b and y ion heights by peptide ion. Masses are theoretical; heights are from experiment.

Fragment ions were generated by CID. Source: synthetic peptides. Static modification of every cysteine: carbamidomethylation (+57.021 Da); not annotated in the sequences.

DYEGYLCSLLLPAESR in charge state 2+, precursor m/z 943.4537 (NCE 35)
1711.788 [1] "b15";
1624.756 [2] "b14";
1607.810 [1] "y14";
1495.714 [1] "b13";
1478.767 [2] "y13";
1424.677 [1] "b12";
1421.746 [1] "y12";
1327.624 [67] "b11";
1258.682 [9] "y11";
1214.540 [33] "b10";
1145.598 [12] "y10";
1101.456 [13] "b9";
988.372 [2] "b8";
985.568 [8] "y9";
901.340 [4] "b7";
898.536 [6] "y8";
885.940 [1] "y15++";
804.409 [3] "y14++";
785.452 [21] "y7";
741.309 [5] "b6";
739.887 [1] "y13++";
672.367 [48] "y6";
628.225 [3] "b5";
573.303 [1] "y10++";
559.283 [100] "y5";
493.287 [1] "y9++";
465.162 [1] "b4";
462.231 [1] "y4";
408.140 [1] "b3";
391.194 [1] "y3";
279.098 [1] "b2"

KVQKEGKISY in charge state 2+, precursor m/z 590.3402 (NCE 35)
1051.578 [36] "y9";
998.599 [2] "b9";
952.510 [36] "y8";
911.567 [39] "b8";
824.451 [33] "y7";
798.483 [38] "b7";
696.356 [23] "y6";
670.388 [6] "b6";
613.367 [9] "b5";
567.314 [33] "y5";
526.293 [47] "y9++";
510.292 [4] "y4";
499.803 [100] "b9++";
484.324 [18] "b4";
476.759 [8] "y8++";
456.287 [100] "b8++";
412.729 [2] "y7++";
399.745 [19] "b7++";
382.197 [6] "y3";
356.229 [9] "b3";
335.698 [1] "b6++";
284.160 [1] "y5++";
269.113 [38] "y2";
228.171 [10] "b2";
182.081 [7] "y1"

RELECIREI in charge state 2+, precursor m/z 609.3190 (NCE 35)
1086.536 [3] "b8";
1061.530 [29] "y8";
957.493 [5] "b7";
932.487 [32] "y7";
819.403 [9] "y6";
801.392 [31] "b6";
690.360 [41] "y5";
688.308 [29] "b5";
543.772 [79] "b8++";
531.268 [25] "y8++";
530.330 [67] "y4";
528.278 [43] "b4";
479.250 [100] "b7++";
417.246 [6] "y3";
410.205 [8] "y6++";
401.200 [4] "b6++";
399.235 [17] "b3";
286.151 [15] "b2";
265.668 [1] "y4++";
261.145 [6] "y2"

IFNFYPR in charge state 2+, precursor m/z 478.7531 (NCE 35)
843.415 [8] "y6";
782.387 [1] "b6";
696.346 [100] "y5";
685.334 [5] "b5";
582.303 [20] "y4";
522.271 [8] "b4";
435.235 [21] "y3";
422.211 [4] "y6++";
375.203 [11] "b3";
348.677 [3] "y5++";
291.655 [1] "y4++";
272.172 [9] "y2";
261.160 [28] "b2";
175.119 [1] "y1"

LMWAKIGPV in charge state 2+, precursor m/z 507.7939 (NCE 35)
901.496 [2] "y8";
897.502 [2] "b8";
800.449 [2] "b7";
770.456 [100] "y7";
743.427 [2] "b6";
630.343 [5] "b5";
584.377 [21] "y6";
513.340 [5] "y5";
502.248 [1] "b4";
451.252 [8] "y8++";
431.211 [11] "b3";
385.732 [24] "y7++";
385.245 [24] "y4";
372.217 [1] "b6++";
272.160 [2] "y3";
257.173 [1] "y5++";
245.132 [31] "b2";
215.139 [3] "y2"

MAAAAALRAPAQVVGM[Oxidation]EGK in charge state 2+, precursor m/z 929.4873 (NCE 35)
1726.927 [1] "y18";
1711.862 [3] "b18";
1655.890 [4] "y17";
1654.840 [13] "b17";
1584.853 [1] "y16";
1525.798 [12] "b16";
1513.816 [6] "y15";
1442.778 [8] "y14";
1378.762 [20] "b15";
1371.741 [10] "y13";
1321.741 [100] "b14";
1258.657 [13] "y12";
1222.672 [70] "b13";
1123.604 [34] "b12";
1102.556 [23] "y11";
1031.519 [42] "y10";
995.545 [23] "b11";
934.466 [1] "y9";
924.508 [1] "b10";
863.967 [14] "y18++";
863.429 [14] "y8";
856.435 [13] "b18++";
828.448 [14] "y17++";
827.456 [65] "b9";
792.930 [6] "y16++";
763.403 [5] "b16++";
757.411 [14] "y15++";
756.419 [41] "b8";
735.371 [14] "y7";
721.893 [8] "y14++";
689.885 [6] "b15++";
686.374 [4] "y13++";
661.374 [5] "b14++";
636.302 [23] "y6";
629.832 [2] "y12++";
611.840 [11] "b13++";
600.317 [4] "b7";
562.306 [3] "b12++";
537.234 [29] "y5";
516.263 [1] "y10++";
498.276 [2] "b11++";
487.233 [6] "b6";
480.212 [2] "y4";
416.196 [5] "b5";
345.159 [5] "b4";
333.177 [4] "y3";
274.122 [2] "b3"

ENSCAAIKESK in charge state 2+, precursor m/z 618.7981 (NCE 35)
1107.546 [4] "y10";
1090.483 [25] "b10";
1003.451 [85] "b9";
993.503 [49] "y9";
906.471 [30] "y8";
874.409 [14] "b8";
746.441 [71] "y7";
746.314 [71] "b7";
675.404 [57] "y6";
633.230 [7] "b6";
604.366 [63] "y5";
562.193 [57] "b5";
554.277 [89] "y10++";
545.745 [21] "b10++";
502.229 [8] "b9++";
497.255 [76] "y9++";
491.282 [100] "y4";
491.155 [100] "b4";
363.187 [35] "y3";
331.125 [7] "b3";
244.093 [14] "b2";
234.145 [69] "y2"

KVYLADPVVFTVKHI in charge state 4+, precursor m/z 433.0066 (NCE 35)
942.577 [1] "y8";
886.503 [1] "b8";
843.509 [1] "y7";
787.435 [1] "b7";
751.424 [1] "y13++";
744.440 [1] "y6";
690.382 [19] "b6";
669.893 [1] "y12++";
617.348 [1] "b11++";
613.351 [4] "y11++";
597.372 [1] "y5";
577.832 [35] "y10++";
575.355 [11] "b5";
534.308 [1] "y14+++";
533.308 [1] "b14+++";
520.319 [70] "y9++";
504.318 [23] "b4";
501.285 [1] "y13+++";
496.324 [1] "y4";
493.289 [1] "b9++";
471.792 [4] "y8++";
446.931 [1] "y12+++";
443.755 [1] "b8++";
422.258 [7] "y7++";
409.236 [3] "y11+++";
397.256 [1] "y3";
394.221 [3] "b7++";
391.234 [4] "b3";
385.557 [28] "y10+++";
372.724 [1] "y6++";
347.215 [100] "y9+++";
345.695 [19] "b6++";
314.864 [1] "y8+++";
299.190 [1] "y5++";
288.181 [6] "b5++";
269.161 [1] "y2";
228.171 [3] "b2";
199.132 [1] "y3++";
196.121 [1] "b3++";
166.113 [1] "y4+++";
135.084 [1] "y2++";
133.090 [1] "y3+++";
132.102 [1] "y1"

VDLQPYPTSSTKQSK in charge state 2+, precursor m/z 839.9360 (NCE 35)
1579.796 [1] "y14";
1532.759 [1] "b14";
1464.769 [1] "y13";
1445.727 [2] "b13";
1351.685 [1] "y12";
1317.668 [1] "b12";
1223.627 [100] "y11";
1189.573 [1] "b11";
1126.574 [5] "y10";
1088.526 [1] "b10";
1001.494 [1] "b9";
963.511 [37] "y9";
914.462 [1] "b8";
866.458 [1] "y8";
813.414 [1] "b7";
790.402 [3] "y14++";
766.883 [1] "b14++";
765.410 [3] "y7";
732.888 [31] "y13++";
716.361 [5] "b6";
678.378 [2] "y6";
676.346 [2] "y12++";
659.338 [1] "b12++";
612.317 [16] "y11++";
591.346 [1] "y5";
563.791 [1] "y10++";
553.298 [1] "b5";
490.298 [1] "y4";
482.259 [4] "y9++";
456.245 [5] "b4";
383.209 [1] "y7++";
362.203 [1] "y3";
328.187 [3] "b3"

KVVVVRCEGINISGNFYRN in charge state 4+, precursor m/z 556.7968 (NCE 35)
1254.699 [1] "b11";
1254.623 [1] "y11";
1197.601 [1] "y10";
1140.656 [1] "b10";
1084.517 [1] "y9";
1048.539 [1] "y18++";
1027.572 [1] "b9";
970.550 [1] "b8";
970.474 [1] "y8";
968.509 [1] "b17++";
949.471 [1] "y16++";
886.977 [4] "b16++";
857.390 [13] "y7";
850.402 [1] "y14++";
841.508 [7] "b7";
813.443 [40] "b15++";
772.352 [3] "y13++";
770.358 [39] "y6";
756.422 [21] "b14++";
713.337 [19] "y5";
698.042 [62] "b18+++";
692.336 [20] "y12++";
684.395 [96] "b12++";
681.477 [9] "b6";
666.339 [5] "y17+++";
646.008 [9] "b17+++";
627.853 [100] "b11++";
627.815 [100] "y11++";
600.293 [10] "y15+++";
599.304 [25] "y10++";
599.294 [25] "y4";
591.654 [43] "b16+++";
570.832 [12] "b10++";
567.271 [2] "y14+++";
542.762 [29] "y9++";
542.631 [29] "b15+++";
525.376 [13] "b5";
514.289 [11] "b9++";
504.617 [10] "b14+++";
485.779 [96] "b8++";
485.741 [96] "y8++";
485.610 [96] "b13+++";
456.599 [43] "b12+++";
452.225 [59] "y3";
429.199 [16] "y7++";
426.307 [4] "b4";
418.904 [9] "b11+++";
385.683 [13] "y6++";
380.890 [4] "b10+++";
357.172 [8] "y5++";
343.195 [1] "b9+++";
341.242 [3] "b6++";
327.239 [2] "b3";
324.188 [3] "b8+++";
300.150 [9] "y4++";
289.162 [7] "y2";
281.174 [1] "b7+++";
263.192 [1] "b5++";
228.171 [3] "b2";
164.123 [1] "b3++"